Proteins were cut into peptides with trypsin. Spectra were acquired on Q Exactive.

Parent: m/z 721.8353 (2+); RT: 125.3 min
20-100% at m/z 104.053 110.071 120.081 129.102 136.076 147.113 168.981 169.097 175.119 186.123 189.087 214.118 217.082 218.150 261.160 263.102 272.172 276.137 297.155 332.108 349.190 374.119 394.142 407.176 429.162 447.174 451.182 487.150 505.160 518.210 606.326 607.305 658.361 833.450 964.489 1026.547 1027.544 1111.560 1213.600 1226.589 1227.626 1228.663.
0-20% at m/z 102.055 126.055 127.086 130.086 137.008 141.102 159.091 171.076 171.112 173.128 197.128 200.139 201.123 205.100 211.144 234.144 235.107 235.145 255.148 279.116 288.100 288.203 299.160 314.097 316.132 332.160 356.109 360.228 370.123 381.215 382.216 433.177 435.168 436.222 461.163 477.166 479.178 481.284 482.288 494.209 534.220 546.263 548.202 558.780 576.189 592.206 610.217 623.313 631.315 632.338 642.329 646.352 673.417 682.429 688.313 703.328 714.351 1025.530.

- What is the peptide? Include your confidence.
  SEDFMLPAYVDR
Match confidence: 99%
Next best: none close

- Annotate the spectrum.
  102.055 immonium E, 104.053 immonium M, 120.081 immonium F, 136.076 immonium Y, 175.119 y1, 189.087 a2, 217.082 b2, 314.097 b3-H2O, 332.108 b3, 332.160 int(PAY), 394.142 int(DFM), 451.182 a4, 461.163 b4-H2O, 479.178 b4, 592.206 b5-H2O, 610.217 b5, 623.313 y5, 833.450 y7, 964.489 y8, 1111.560 y9, 1226.589 y10

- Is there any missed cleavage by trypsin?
  No, none.

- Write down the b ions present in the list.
  b2, b3, b4 and b5.

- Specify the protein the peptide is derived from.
  Cytochrome c oxidase subunit 4 (COX4I1, F7HCZ5, Macaca mulatta), residues 30 to 41.